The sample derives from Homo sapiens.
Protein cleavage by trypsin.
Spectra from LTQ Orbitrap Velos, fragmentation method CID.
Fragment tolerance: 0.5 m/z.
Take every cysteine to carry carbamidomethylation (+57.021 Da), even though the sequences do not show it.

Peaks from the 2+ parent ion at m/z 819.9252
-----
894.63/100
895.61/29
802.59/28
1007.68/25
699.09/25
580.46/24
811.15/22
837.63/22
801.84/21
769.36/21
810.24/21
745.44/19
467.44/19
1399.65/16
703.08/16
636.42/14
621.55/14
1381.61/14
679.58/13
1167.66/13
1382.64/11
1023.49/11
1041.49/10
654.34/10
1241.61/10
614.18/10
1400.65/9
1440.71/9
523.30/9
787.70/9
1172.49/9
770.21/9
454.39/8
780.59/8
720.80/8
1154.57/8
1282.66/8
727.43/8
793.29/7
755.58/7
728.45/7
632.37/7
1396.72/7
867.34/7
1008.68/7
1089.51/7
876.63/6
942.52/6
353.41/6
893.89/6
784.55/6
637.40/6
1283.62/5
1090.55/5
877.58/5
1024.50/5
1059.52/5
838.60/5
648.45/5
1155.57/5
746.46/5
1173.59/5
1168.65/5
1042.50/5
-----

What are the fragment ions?
y3 +ISK[Label:13C(6)] = 353.41 | y4 +N = 467.44 | y5 +L = 580.46 | y6 +V = 679.58 | y7 +T = 780.59 | y8 +G = 837.63 | y9 +G = 894.63 | y10 +I = 1007.68 | y11 +C = 1167.66 | y12 +D = 1282.66 | y13 +N = 1396.72 | y13^2+ = 699.09 | y14^2+ +I = 755.58 | b5 = 632.37 | b6 +I = 745.44 | b10 = 1059.52 | b13 +LNI = 1399.65 | y9-18 = 876.63 | b4-18 = 454.39 | b6-18 = 727.43 | b7-18 = 784.55 | b9-18 = 942.52 | b10-18 = 1041.49 | b11-18 = 1154.57 | precursor-18^2+ = 811.15 | b6 isotope = 746.46 | y8 isotope = 838.60 | y9 isotope = 895.61 | y10 isotope = 1008.68 | y11 isotope = 1168.65 | y12 isotope = 1283.62 | b13 isotope = 1400.65

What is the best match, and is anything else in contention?
EINDCIGGTVLNISK[Label:13C(6)]
Confidence in the match: 99%

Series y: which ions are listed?
y3, y4, y5, y6, y7, y8, y9, y10, y11, y12, y13 and y14.

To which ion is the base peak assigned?
The peak at m/z 894.63 is assigned to y9, which represents the last 9 residues (GGTVLNISK), charge 1+.